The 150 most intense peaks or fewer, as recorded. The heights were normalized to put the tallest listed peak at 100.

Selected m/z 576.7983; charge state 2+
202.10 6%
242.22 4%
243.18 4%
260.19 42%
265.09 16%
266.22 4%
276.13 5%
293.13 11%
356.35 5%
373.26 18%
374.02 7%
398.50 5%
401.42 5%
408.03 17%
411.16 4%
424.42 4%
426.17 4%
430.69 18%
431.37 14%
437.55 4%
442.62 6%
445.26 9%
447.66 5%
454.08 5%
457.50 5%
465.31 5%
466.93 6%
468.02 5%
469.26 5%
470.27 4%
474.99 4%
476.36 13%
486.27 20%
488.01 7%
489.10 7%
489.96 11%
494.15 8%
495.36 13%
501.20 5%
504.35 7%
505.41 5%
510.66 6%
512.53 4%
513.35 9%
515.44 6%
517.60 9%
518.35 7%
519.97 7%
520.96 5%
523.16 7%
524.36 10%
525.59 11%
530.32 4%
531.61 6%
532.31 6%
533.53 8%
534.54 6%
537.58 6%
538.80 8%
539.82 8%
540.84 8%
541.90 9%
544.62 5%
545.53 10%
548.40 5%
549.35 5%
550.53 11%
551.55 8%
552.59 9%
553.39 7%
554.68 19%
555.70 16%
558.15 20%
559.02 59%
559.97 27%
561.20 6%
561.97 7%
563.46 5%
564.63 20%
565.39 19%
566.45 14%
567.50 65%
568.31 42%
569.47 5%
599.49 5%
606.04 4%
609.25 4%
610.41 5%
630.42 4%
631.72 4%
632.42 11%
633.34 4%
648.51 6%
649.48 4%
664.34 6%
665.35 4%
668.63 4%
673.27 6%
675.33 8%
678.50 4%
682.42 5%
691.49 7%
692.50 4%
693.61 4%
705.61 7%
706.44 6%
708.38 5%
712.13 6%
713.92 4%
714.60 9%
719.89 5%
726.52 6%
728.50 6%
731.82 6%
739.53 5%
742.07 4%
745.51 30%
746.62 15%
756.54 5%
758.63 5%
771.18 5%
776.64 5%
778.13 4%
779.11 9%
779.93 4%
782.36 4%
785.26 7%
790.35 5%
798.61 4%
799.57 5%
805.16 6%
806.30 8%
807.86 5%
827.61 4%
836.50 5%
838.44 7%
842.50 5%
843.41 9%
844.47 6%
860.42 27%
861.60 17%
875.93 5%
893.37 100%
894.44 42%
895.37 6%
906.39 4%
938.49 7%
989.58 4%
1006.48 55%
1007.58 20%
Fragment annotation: y2+ 260.19, a2+ 265.09, b2+ 293.13, y6++ 373.26, b3+ 408.03, y7++ 430.69, y4+ 476.36, y8++ 495.36, parent-H2O++ 567.50, y5+ 632.42, y5+ iso1 633.34, y6+ 745.51, y6+ iso1 746.62, y7-H2O+ 842.50, y7-NH3+ 843.41, y7-NH3+ iso1 844.47, y7+ 860.42, y7+ iso1 861.60, b7+ 893.37, b7+ iso1 894.44, b8+ 1006.48, b8+ iso1 1007.58
Candidate sequences:
#1 YEDLRSELK (high, 99%)
Modified residues: none | Precursor error: -0.2 ppm | Intensity explained: 37% | Bonds covered: 7 of 8 | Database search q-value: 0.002 | Stretches of unproven order: S6-E7

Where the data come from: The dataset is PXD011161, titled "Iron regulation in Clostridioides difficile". The sample under study is from Clostridioides difficile 050-P50-2011. Conditions of this sample: material: cells (cytoplasmic proteome); genotype: wild type; treatment: low iron; dose: 0.2 µM iron; time: exponential growth phase; medium: Clostridium difficile minimal medium (CDMM). Proteins were digested with trypsin. MS2 spectra: CID, acquired on LTQ Orbitrap Elite. Fragment m/z values are accurate only to about 0.5.